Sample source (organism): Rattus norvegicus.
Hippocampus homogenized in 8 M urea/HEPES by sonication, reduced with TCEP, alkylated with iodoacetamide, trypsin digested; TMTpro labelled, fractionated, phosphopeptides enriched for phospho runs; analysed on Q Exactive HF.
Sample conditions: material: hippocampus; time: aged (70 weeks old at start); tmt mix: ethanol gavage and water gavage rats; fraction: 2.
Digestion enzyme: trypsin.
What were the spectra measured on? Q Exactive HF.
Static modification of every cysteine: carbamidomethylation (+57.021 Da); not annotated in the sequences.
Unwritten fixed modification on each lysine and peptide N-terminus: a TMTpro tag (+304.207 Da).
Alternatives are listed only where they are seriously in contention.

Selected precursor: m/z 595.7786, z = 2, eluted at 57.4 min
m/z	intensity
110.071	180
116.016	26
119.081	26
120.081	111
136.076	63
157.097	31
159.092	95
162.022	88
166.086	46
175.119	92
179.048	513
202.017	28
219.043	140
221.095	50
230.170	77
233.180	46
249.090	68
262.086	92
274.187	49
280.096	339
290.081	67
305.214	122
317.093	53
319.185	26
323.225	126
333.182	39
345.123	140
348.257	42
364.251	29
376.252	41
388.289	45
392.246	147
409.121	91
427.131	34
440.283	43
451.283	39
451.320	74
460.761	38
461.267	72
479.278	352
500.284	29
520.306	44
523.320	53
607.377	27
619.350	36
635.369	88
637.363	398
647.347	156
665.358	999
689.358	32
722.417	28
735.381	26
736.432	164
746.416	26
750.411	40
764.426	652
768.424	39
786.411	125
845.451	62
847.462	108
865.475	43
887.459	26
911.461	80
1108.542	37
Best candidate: SSWVM(ox)TC
How sure: 0.99
Lower-ranked matches: n/a
Elemental formula: C44[13C]7H80N10[15N]2O16S2
Mass error: -0.5 ppm
Intensity explained: 65%
Backbone bonds with an ion: 6 of 6
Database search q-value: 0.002
Observed mass: 1189.543 Da
Termini: one end was not made by the enzyme
Annotated peaks: 159.092 [imm(W)] | 179.048 [y1] | 221.095 [M(ox)T-CO internal] | 249.090 [M(ox)T internal] | 262.086 [y2-H2O] | 280.096 [y2] | 305.214 [intact tag] | 364.251 [a1] | 392.246 [b1] | 409.121 [y3-H2O] | 427.131 [y3] | 451.283 [a2] | 461.267 [b2-H2O] | 479.278 [b2] | 637.363 [a3] | 647.347 [b3-H2O] | 665.358 [b3] | 736.432 [a4] | 746.416 [b4-H2O] | 764.426 [b4] | 847.462 [b5-CH4SO] | 911.461 [b5]